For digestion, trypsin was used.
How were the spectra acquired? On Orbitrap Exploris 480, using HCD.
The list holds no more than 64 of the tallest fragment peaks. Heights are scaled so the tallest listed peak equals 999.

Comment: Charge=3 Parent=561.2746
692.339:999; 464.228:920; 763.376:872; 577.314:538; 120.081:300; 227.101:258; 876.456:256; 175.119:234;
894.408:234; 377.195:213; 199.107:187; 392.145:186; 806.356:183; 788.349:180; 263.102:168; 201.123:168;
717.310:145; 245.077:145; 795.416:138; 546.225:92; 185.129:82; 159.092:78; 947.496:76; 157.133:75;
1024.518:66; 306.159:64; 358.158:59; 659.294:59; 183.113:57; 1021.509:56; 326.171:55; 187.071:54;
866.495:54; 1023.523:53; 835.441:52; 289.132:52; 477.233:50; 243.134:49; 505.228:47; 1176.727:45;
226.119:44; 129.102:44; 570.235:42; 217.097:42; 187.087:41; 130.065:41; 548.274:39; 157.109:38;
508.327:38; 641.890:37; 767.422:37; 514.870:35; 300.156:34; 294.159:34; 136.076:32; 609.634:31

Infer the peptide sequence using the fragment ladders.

A neutral mass of 1680.802 Da follows from the precursor at m/z 561.2746 with charge 3+.

y ladder from the C-terminus, baseline water + proton = 19.018:
y1 175.119: +156.101 = R
y2 306.159: +131.040 = M
y3 377.195: +71.036 = A
y4 464.228: +87.033 = S
y5 577.314: +113.086 = L/I
y6 692.339: +115.025 = D
y7 763.376: +71.037 = A
y8 876.456: +113.080 = L/I
y9 947.496: +71.040 = A
What remains between the final y ion and the whole peptide (MH+)? 734.31 = a gap, left open

Start at 1.007 (a proton) and follow the b series from the N-terminus:
b2 263.102: +262.095 = a gap consistent with D + F, or M + M
b3 392.145: +129.043 = E
b4 505.228: +113.083 = L/I
b 806.356: +301.128 = a gap, left open

b 505.228 plus y 947.496 differs from the neutral mass plus two protons by 230.09 = a gap consistent with E + T, or M + V

These singly charged ions give only part of the sequence: [262.095]EL[230.09]ALADLSAMR. L = Leu or Ile.

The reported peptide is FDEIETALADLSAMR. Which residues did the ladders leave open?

262.095: FD, 262.095 by calculation
230.09: ET, 230.090 by calculation
The whole peptide comes to 1680.803 Da, against 1680.802 measured.

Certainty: almost certain
Peak annotations: 120.081: immonium F, 157.109: y1-18, 157.133: int. AL-28, 175.119: y1, 183.113: int. LS-18, 185.129: int. AL, 187.071: int. AD, 201.123: int. LS, 243.134: int. EI, 245.077: int. DE, 263.102: b2, 289.132: y2-17, 300.156: int. LAD, 306.159: y2, 358.158: int. DEI, 377.195: y3, 392.145: b3, 464.228: y4, 477.233: a4, 505.228: b4, 577.314: y5, 692.339: y6, 717.310: b6-18, 763.376: y7, 788.349: b7-18, 806.356: b7, 876.456: y8, 947.496: y9